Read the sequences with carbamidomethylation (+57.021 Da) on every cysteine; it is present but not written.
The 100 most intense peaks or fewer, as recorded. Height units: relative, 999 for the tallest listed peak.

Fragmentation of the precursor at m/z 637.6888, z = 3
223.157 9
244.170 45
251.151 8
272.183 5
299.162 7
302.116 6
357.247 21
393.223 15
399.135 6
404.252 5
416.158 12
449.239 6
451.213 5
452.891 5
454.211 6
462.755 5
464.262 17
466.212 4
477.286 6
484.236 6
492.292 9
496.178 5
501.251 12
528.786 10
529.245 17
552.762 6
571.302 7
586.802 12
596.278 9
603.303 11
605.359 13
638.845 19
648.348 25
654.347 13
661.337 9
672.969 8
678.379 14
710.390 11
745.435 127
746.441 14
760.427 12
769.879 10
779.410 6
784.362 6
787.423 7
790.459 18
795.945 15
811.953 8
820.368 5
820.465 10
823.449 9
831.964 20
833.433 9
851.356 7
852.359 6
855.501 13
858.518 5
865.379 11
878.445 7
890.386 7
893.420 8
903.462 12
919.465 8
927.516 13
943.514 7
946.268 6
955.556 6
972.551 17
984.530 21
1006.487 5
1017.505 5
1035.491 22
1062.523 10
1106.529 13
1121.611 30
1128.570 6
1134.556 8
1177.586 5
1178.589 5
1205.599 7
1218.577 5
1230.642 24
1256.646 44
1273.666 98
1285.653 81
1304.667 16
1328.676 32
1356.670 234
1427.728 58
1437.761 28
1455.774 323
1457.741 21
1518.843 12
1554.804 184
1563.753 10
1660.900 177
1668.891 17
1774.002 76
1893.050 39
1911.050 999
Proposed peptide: HLAAVLGQHENDAVVIPK
P(correct): 99%
Next best: none close
Molecular formula: C85H139N25O25
Calculated mass: 1910.0374 Da
Error: +3.8 ppm
Cleavages seen: 11 of 17
Precursor neutral mass: 1910.045 Da
Fragment matches: 223.157: a2, 244.170: y2, 251.151: b2, 357.247: y3, 393.223: b4, 464.262: b9 2+, 492.292: b5, 496.178: int. HEND, 528.786: b10 2+, 710.390: y13 2+, 790.459: b8, 855.501: y8, 927.516: b9, 984.530: y9, 1121.611: y10, 1285.653: b12, 1328.676: a13, 1356.670: b13, 1518.843: y14, 1554.804: b15, 1660.900: y16, 1774.002: y17, 1911.050: parent

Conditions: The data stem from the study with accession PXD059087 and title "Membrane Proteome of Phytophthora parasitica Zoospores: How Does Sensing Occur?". Biological source: Phytophthora nicotianae. Sample conditions: material: zoospore flagella membrane fraction; time: zoospore stage; medium: V8 liquid medium, then 2% water agar for 7 days, zoospores released in water; extract: membrane-enriched (Mem-PER), SDS-PAGE gel band in-gel tryptic digest. Proteins were cut into peptides with trypsin. The data come from timsTOF Pro.